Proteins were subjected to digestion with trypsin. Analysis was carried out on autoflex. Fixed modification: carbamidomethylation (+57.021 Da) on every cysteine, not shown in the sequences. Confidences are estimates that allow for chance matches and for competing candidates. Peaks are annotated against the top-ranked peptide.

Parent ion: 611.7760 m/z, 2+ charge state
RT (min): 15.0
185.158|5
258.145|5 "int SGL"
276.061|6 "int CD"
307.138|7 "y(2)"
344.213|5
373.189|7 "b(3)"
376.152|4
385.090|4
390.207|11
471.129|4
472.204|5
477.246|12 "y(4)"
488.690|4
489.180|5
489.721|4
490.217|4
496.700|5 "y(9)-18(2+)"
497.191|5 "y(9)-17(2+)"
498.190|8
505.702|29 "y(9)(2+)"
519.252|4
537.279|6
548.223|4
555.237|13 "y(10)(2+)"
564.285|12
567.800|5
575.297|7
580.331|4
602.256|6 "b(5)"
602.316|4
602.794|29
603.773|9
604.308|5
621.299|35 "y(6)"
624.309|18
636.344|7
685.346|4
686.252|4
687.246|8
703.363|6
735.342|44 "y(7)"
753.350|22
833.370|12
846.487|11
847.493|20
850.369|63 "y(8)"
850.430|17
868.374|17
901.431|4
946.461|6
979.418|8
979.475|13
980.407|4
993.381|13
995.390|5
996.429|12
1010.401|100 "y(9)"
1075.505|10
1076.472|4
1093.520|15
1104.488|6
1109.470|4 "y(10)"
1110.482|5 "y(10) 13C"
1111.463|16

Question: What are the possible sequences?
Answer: LVCDNGSGLCK, 99%

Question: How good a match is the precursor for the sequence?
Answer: Calculation gives m/z 611.7814, hence an error of -8.8 ppm.

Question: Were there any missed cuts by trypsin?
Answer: No site was missed.